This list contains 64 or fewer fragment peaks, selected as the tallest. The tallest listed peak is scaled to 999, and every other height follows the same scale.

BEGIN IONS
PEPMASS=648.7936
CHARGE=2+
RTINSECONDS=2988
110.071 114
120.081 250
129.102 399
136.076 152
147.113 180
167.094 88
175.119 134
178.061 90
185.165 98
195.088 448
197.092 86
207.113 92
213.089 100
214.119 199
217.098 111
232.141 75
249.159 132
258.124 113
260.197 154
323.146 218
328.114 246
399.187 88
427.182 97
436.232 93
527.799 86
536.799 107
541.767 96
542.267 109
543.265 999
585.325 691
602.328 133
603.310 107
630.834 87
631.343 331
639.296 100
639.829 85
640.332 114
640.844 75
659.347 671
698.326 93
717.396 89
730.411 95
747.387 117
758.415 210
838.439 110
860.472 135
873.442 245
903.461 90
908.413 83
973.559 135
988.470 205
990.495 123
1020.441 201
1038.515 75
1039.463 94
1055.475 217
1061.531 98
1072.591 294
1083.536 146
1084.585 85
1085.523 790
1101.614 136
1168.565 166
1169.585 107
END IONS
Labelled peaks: {"y1+": 175.12, "y8+": 908.41, "y9+": 1039.46, "b2+": 258.12}
Call: AWMAVM[+15.9949]SEAER [90%]
Chemical formula: C54H85N15O18S2; Intensity explained: 4%; Cleavages seen: 3 of 10; Protein match: Protein kinase C and casein kinase substrate in neurons 2 protein (Pacsin2, Q9QY17); Observed mass: 1295.573 Da

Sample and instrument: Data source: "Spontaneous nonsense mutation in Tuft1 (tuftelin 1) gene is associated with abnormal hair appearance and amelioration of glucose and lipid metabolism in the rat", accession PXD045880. In terms of species, the sample is from Rattus norvegicus. The sample was digested using trypsin. Fragmentation was carried out by HCD, with Orbitrap Exploris 480 as the instrument.